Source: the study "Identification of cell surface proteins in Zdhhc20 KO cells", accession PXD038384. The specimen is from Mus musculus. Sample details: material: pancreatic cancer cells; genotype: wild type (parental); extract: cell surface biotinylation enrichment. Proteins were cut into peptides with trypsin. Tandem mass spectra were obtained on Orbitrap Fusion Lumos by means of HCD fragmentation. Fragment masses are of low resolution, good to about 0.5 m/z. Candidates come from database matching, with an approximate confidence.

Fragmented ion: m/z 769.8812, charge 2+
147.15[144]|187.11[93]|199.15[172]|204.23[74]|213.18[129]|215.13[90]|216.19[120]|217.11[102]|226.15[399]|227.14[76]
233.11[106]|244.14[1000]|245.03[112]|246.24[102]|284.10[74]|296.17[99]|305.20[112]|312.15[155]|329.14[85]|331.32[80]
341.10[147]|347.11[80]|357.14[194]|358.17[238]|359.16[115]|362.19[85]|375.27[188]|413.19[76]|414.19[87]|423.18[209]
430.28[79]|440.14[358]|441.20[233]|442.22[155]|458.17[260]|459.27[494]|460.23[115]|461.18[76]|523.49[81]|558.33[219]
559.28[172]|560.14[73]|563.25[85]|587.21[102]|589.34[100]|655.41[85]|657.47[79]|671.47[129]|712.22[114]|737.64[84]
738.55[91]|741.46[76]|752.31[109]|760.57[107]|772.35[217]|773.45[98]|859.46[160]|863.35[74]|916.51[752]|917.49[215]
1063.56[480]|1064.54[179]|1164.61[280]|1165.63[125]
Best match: ENMTFGSTLVTNPK (99%)
Molecular formula: C66H107N17O23S
Theoretical neutral mass: 1537.7446 Da
Precursor error: +2.1 ppm
Share of listed intensity explained: 57%
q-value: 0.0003
From protein: Integrin alpha-1 (Itga1, Q3V3R4)
Species: Mus musculus
Precursor neutral mass: 1537.748 Da
Residues whose order the peaks leave open: E1-M3, N12-P13
Assignments: y1 at 147.15 | a2 at 216.19 | y2-H2O or b2-H2O at 226.15 | y2 or b2 at 244.14 | a3 at 347.11 | b3-H2O at 357.14 | y3 at 358.17 | b3 at 375.27 | y8 2+ at 430.28 | b4-H2O at 458.17 | y4 at 459.27 | y4 M+1 at 460.23 | y5 at 558.33 | y6 at 671.47 | y7 at 772.35 | y7 M+1 at 773.45 | y8 at 859.46 | y9 at 916.51 | y9 M+1 at 917.49 | y10 at 1063.56 | y10 M+1 at 1064.54 | y11 at 1164.61 | y11 M+1 at 1165.63